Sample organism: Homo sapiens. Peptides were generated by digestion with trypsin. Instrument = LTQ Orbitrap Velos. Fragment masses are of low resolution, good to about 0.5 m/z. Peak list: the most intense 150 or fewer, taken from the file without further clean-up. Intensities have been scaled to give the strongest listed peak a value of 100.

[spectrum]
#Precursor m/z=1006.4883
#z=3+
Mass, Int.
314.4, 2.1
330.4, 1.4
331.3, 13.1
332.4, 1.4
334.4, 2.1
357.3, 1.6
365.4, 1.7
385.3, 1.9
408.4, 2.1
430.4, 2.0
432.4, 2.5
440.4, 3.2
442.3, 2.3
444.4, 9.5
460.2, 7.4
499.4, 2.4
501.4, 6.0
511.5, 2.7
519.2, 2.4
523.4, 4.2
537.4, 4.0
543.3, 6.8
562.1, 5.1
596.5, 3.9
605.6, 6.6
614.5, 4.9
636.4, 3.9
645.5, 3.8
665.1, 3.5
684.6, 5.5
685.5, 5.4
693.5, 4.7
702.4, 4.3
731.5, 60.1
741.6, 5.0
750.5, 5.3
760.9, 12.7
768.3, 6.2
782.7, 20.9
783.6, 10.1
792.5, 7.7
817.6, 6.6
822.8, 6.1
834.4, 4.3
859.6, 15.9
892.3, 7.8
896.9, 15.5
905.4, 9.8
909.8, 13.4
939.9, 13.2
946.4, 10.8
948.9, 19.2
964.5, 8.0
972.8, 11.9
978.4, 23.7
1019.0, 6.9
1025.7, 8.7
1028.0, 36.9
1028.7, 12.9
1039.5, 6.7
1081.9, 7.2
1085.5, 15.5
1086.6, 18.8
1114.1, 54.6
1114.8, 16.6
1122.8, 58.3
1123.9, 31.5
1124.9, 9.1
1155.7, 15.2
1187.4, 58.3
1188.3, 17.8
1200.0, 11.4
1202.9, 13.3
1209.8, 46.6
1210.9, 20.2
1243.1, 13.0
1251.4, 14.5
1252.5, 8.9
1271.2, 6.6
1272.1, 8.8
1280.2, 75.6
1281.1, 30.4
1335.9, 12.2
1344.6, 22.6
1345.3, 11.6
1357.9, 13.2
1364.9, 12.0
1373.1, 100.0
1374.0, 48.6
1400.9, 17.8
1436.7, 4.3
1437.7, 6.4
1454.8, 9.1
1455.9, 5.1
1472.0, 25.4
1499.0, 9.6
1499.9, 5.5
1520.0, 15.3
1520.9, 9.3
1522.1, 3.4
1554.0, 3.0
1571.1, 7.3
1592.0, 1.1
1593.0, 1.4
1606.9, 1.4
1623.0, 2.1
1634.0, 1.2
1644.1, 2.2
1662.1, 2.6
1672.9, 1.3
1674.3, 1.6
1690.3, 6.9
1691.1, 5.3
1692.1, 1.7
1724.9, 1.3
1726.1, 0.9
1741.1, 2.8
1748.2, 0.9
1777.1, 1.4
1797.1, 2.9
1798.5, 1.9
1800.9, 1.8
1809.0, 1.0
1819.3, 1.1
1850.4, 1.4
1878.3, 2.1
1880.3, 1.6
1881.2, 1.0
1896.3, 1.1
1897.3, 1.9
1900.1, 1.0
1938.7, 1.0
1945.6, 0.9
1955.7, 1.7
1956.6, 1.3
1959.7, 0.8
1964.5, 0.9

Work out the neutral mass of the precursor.
A neutral mass of 3016.443 Da follows from (m/z − 1.00728) × 3.

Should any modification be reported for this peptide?
Yes; carbamidomethylation on C1 and oxidation on M16.

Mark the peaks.
430.4 = y4 | 501.4 = y5 | 614.5 = y6 | 782.7 = y8 | 1025.7 = y10 | 1122.8 = y11 | 562.1 = y11^2 | 1209.8 = y12 | 605.6 = y12^2 | 1520.0 = y14 | 760.9 = y14^2 | 909.8 = y17^2 | 978.4 = y18^2 | 1028.0 = y19^2 | 1085.5 = y20^2 | 1187.4 = y22^2 | 1251.4 = y23^2 | 1373.1 = y26^2 | 645.5 = b6 | 792.5 = b7 | 964.5 = b9 | 665.1 = b12^2 | 693.5 = b13^2 | 1202.9 = b22^2 | 442.3 = b4-H2O | 499.4 = b5-H2O | 946.4 = b9-H2O | 331.3 = b3 or y3 | 1344.6 = y25^2 or b25^2 | 783.6 = y8+i | 1123.9 = y11+i | 1210.9 = y12+i | 1520.9 = y14+i

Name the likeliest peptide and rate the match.
C[+57.0215]IGEGQFGDVHQGIYM[+15.9949]SPENPALAVAIK (99%)

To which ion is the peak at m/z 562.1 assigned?
For m/z 562.1, the assignment is y11^2: the last 11 residues (PENPALAVAIK), charge 2+.